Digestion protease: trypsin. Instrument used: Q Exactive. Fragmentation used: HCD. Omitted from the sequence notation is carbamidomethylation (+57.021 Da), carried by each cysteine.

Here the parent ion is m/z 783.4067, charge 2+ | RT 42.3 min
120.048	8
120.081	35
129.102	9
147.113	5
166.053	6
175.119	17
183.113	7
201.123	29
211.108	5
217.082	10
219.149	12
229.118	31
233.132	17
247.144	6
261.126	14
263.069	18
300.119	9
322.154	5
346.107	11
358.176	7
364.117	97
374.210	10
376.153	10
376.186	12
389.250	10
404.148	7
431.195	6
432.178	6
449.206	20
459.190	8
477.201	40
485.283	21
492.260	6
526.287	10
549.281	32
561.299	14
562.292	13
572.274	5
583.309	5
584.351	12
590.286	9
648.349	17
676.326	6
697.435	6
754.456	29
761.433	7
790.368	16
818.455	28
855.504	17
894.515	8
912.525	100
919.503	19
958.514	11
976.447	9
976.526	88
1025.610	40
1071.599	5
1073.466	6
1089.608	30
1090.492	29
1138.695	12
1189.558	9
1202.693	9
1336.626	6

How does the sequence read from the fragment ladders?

The precursor at m/z 783.4067 with charge 2+ has a neutral mass of 1564.799 Da.

Stepping through the y ions from the C-terminus, beginning from water plus a proton (19.018):
y1 175.119: +156.101 = R
y2 322.154: +147.035 = M(+15.99)
y4 492.260: +170.106 = a mass that would fit A + V, or G + L/I
y5 549.281: +57.021 = G
y6 648.349: +99.068 = V
y7 761.433: +113.084 = L/I
y8 818.455: +57.022 = G
y9 919.503: +101.048 = T
y10 976.526: +57.023 = G
y11 1089.608: +113.082 = L/I
y12 1202.693: +113.085 = L/I
From the end of the y ladder to the whole peptide (MH+): 363.11 = a stretch of undetermined residues

b series, read from the N-terminus, starting from a proton (1.007):
b2 217.082: +216.075 = a mass that would fit D + T, or E + S
b3 364.117: +147.035 = M(+15.99)
b4 477.201: +113.084 = L/I
b5 590.286: +113.085 = L/I

The steps fix (216.075 Da)M(ox)LLGTGLVG(170.106 Da)M(ox)R, where a mass stands for residues that they leave open. Leu and Ile weigh the same, so both are written L.

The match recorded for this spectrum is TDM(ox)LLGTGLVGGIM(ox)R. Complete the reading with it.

216.075 Da is TD, whose residues add up to 216.075.
170.106 Da is GI, whose residues add up to 170.106.
The peptide's calculated mass is 1564.795 Da.

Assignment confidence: very strong, 99%
Fragment matches: y10-64 at 912.525 | b3 at 364.117 | y10 at 976.526 | y11-64 at 1025.610 | b4 at 477.201 | y5 at 549.281 | y11 at 1089.608 | y8-64 at 754.456 | y8 at 818.455 | y5-64 at 485.283 | a4 at 449.206 | y9 at 919.503 | int. DM(ox) at 263.069 | y9-64 at 855.504 | y1 at 175.119 | y6 at 648.349 | int. M(ox)L-28 at 233.132 | int. M(ox)L at 261.126 | a5 at 562.292 | y6-64 at 584.351 | y12-64 at 1138.695 | b3-18 at 346.107 | y10-18 at 958.514 | int. M(ox)LL at 374.210 | int. DM(ox)L at 376.153 | b5-64 at 526.287 | b2 at 217.082 | y12 at 1202.693 | b3-64 at 300.119 | b5 at 590.286 | b4-18 at 459.190 | y7 at 761.433 | y7-64 at 697.435 | y4 at 492.260 | y2 at 322.154 | y11-18 at 1071.599 | b6-64 at 583.309 | b5-18 at 572.274